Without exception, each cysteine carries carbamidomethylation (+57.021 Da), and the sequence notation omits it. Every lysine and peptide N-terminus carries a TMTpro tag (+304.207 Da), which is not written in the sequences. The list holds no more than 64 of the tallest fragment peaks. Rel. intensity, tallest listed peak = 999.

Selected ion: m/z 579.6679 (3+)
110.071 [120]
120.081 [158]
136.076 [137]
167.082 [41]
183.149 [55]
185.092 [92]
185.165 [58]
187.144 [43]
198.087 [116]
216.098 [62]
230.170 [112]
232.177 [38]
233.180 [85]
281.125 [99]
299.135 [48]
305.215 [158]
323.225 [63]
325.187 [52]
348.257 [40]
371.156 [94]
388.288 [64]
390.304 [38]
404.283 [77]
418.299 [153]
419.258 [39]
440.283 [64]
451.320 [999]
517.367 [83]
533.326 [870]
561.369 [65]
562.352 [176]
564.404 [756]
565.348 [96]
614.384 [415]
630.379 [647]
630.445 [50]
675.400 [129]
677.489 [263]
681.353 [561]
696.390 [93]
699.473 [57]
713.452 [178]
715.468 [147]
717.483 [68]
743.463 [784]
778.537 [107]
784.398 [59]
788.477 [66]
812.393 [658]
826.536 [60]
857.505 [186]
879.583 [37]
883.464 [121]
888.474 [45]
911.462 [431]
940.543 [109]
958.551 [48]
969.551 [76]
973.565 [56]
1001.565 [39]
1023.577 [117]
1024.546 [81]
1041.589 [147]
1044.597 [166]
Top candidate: NFDMVIVYK 0.99
Formula: C69[13C]14H131N13[15N]4O20S | Error: -0.5 ppm | Bond coverage: 7 of 8 | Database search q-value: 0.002 | Stretches of unproven order: F2-D3
Matched peaks:
ion	m/z
imm. F	120.08
imm. Y	136.08
whole tag	305.22
b(1)	419.26
y(1)	451.32
y(2)	614.38
b(3)	681.35
y(3)	713.45
a(4)	784.40
b(4)	812.39
y(4)	826.54
a(5)	883.46
b(5)	911.46
b(6)	1024.55

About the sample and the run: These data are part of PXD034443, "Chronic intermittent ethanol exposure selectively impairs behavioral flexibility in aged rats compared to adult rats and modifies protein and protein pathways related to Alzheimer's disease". Source species: Rattus norvegicus. Experimental condition: material: hippocampus; time: aged (70 weeks old at start); tmt mix: ethanol gavage and water gavage rats; fraction: 13. Enzymatic digestion was performed using trypsin. Instrument | Q Exactive HF.